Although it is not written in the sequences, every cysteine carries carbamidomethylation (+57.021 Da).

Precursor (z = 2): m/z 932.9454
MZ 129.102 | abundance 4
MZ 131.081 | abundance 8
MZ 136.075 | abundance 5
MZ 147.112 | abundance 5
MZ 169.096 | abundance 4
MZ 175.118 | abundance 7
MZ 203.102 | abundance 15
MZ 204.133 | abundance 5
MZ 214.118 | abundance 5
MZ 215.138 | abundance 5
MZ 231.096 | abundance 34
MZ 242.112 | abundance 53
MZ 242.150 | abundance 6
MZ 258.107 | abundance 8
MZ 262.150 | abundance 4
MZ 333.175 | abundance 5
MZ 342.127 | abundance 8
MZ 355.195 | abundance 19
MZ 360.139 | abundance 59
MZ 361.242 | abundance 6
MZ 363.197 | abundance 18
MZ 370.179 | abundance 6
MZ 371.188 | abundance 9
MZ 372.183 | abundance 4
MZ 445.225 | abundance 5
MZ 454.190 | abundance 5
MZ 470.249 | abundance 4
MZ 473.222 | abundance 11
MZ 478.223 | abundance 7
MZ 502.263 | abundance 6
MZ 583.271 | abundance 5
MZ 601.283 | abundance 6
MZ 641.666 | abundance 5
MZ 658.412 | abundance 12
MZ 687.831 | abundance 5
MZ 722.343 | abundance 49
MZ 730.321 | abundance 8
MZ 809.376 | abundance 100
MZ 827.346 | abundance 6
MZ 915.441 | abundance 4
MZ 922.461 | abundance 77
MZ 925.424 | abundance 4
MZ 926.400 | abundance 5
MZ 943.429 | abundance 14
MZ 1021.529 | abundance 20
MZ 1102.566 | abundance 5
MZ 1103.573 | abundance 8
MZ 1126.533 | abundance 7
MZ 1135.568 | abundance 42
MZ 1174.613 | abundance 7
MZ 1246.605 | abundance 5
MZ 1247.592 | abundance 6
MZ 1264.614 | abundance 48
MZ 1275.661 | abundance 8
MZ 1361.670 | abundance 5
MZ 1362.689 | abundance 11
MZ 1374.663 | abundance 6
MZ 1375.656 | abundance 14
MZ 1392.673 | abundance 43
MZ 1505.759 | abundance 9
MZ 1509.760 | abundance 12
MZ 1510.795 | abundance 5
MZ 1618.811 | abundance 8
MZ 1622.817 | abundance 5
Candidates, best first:
  TEEIQENVISPFDTSR - highly likely
Modifications: none | Chemical formula: C79H125N21O31 | Share of listed intensity explained: 73% | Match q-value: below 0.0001 | Order taken from the database: T1-E2, P11-F12
Interpreted peaks:
MZ 129.102 | abundance 4 | id unassigned
MZ 131.081 | abundance 8 | id unassigned
MZ 136.075 | abundance 5 | id unassigned
MZ 147.112 | abundance 5 | id unassigned
MZ 169.096 | abundance 4 | id unassigned
MZ 175.118 | abundance 7 | id y1+
MZ 203.102 | abundance 15 | id a2+
MZ 204.133 | abundance 5 | id unassigned
MZ 214.118 | abundance 5 | id internal NV
MZ 215.138 | abundance 5 | id unassigned
MZ 231.096 | abundance 34 | id b2+
MZ 242.112 | abundance 53 | id unassigned
MZ 242.150 | abundance 6 | id internal IQ
MZ 258.107 | abundance 8 | id internal QE
MZ 262.150 | abundance 4 | id y2+
MZ 333.175 | abundance 5 | id unassigned
MZ 342.127 | abundance 8 | id b3-H2O+
MZ 355.195 | abundance 19 | id unassigned
MZ 360.139 | abundance 59 | id b3+
MZ 361.242 | abundance 6 | id unassigned
MZ 363.197 | abundance 18 | id y3+
MZ 370.179 | abundance 6 | id unassigned
MZ 371.188 | abundance 9 | id internal EIQ
MZ 372.183 | abundance 4 | id unassigned
MZ 445.225 | abundance 5 | id a4+
MZ 454.190 | abundance 5 | id unassigned
MZ 470.249 | abundance 4 | id unassigned
MZ 473.222 | abundance 11 | id b4+
MZ 478.223 | abundance 7 | id y4+
MZ 502.263 | abundance 6 | id y9-H2O++
MZ 583.271 | abundance 5 | id b5-H2O+
MZ 601.283 | abundance 6 | id b5+
MZ 641.666 | abundance 5 | id unassigned
MZ 658.412 | abundance 12 | id unassigned
MZ 687.831 | abundance 5 | id y12-H2O++
MZ 722.343 | abundance 49 | id y6+
MZ 730.321 | abundance 8 | id b6+
MZ 809.376 | abundance 100 | id y7+
MZ 827.346 | abundance 6 | id b7-NH3+
MZ 915.441 | abundance 4 | id a8+
MZ 922.461 | abundance 77 | id y8+
MZ 925.424 | abundance 4 | id b8-H2O+
MZ 926.400 | abundance 5 | id b8-NH3+
MZ 943.429 | abundance 14 | id b8+
MZ 1021.529 | abundance 20 | id y9+
MZ 1102.566 | abundance 5 | id unassigned
MZ 1103.573 | abundance 8 | id unassigned
MZ 1126.533 | abundance 7 | id unassigned
MZ 1135.568 | abundance 42 | id y10+
MZ 1174.613 | abundance 7 | id unassigned
MZ 1246.605 | abundance 5 | id y11-H2O+
MZ 1247.592 | abundance 6 | id y11-NH3+
MZ 1264.614 | abundance 48 | id y11+
MZ 1275.661 | abundance 8 | id unassigned
MZ 1361.670 | abundance 5 | id unassigned
MZ 1362.689 | abundance 11 | id unassigned
MZ 1374.663 | abundance 6 | id y12-H2O+
MZ 1375.656 | abundance 14 | id unassigned
MZ 1392.673 | abundance 43 | id y12+
MZ 1505.759 | abundance 9 | id y13+
MZ 1509.760 | abundance 12 | id unassigned
MZ 1510.795 | abundance 5 | id unassigned
MZ 1618.811 | abundance 8 | id unassigned
MZ 1622.817 | abundance 5 | id unassigned

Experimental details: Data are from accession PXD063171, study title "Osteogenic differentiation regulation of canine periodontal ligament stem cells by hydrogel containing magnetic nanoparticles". The sample was sourced from Canis lupus lupus. Proteins extracted in urea/TEAB with protease inhibitor (EasyPep kit), reduced with TCEP, alkylated with iodoacetamide, digested 3 h, cleaned up, dried and resuspended in 0.1% formic acid; analysed on a Q Exactive. The sample: material: periodontal ligament stem cells. The proteins were cleaved with trypsin. Spectrometer: Q Exactive.